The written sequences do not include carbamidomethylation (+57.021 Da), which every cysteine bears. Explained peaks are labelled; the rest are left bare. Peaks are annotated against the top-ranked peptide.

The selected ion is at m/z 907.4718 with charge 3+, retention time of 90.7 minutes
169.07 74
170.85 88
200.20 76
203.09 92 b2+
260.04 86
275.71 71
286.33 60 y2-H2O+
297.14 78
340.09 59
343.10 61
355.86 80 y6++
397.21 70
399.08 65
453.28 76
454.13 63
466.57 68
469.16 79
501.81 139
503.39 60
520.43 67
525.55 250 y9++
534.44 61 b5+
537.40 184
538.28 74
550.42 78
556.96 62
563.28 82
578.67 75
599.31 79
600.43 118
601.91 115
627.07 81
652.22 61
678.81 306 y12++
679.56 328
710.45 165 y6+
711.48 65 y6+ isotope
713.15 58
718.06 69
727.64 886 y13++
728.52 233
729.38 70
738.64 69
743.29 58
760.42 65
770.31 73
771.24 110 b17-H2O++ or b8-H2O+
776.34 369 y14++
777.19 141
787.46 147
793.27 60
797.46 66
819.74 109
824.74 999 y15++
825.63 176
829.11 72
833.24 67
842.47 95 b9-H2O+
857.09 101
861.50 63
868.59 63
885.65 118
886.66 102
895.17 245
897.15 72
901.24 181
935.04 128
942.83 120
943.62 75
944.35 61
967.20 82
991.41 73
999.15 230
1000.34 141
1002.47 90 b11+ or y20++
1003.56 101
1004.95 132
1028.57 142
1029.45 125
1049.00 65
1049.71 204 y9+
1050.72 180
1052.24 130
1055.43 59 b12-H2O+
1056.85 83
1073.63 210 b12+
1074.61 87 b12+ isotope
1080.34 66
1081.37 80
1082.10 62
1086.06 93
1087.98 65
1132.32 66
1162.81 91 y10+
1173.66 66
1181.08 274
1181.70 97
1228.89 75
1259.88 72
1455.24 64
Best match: MASDESPAAAAAPPPPPLPELPPIVER
Chance of being right: 0.99
Elemental formula: C122H194N30O38S | Mass error: +1.6 ppm | Share of listed intensity explained: 35% | Order not fixed by the main ion series: M1-A2, S3-E5, S6-A12, P19-L21, P22-R27

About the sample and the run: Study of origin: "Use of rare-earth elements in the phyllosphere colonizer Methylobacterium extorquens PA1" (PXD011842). The sample was sourced from Methylorubrum extorquens PA1. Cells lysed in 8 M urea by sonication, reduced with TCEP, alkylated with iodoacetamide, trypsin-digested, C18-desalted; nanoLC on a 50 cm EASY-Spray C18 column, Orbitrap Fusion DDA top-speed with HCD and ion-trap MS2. Sample conditions: strain: PA1; material: bacterial cells. Protease for the digest: trypsin. MS instrument: Orbitrap Fusion | fragmentation: HCD. MS2 resolution: low (0.5 m/z tolerance).